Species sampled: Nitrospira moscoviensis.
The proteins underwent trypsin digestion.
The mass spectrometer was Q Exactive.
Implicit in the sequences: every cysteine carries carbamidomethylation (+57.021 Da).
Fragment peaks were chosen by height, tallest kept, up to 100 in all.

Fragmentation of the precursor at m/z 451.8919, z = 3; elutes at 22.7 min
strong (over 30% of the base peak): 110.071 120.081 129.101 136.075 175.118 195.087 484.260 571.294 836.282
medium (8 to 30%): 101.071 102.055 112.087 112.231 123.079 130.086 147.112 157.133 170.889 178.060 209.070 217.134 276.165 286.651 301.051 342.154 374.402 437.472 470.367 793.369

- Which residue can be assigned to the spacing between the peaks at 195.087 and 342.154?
  Spacing 147.067 -> phenylalanine (F), residue mass 147.068.

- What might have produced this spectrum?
  * GHFEQALSAHTR | 99%

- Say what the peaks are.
  Imm-Q at 101.071 | Imm-E at 102.055 | Imm-H at 110.071 | Imm-R-NH3 at 112.087 | Imm-F at 120.081 | y1+ at 175.118 | b2+ at 195.087 | y2+ at 276.165 | b3+ at 342.154 | y4+ at 484.260 | y5+ at 571.294

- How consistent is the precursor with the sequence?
  Taking 451.8935 as the calculated m/z, the error equals -3.4 ppm.

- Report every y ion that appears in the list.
  y1, y2, y4 and y5.

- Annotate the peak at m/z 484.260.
  m/z 484.260 corresponds to y4+, i.e. the last 4 residues (AHTR), charge 1+.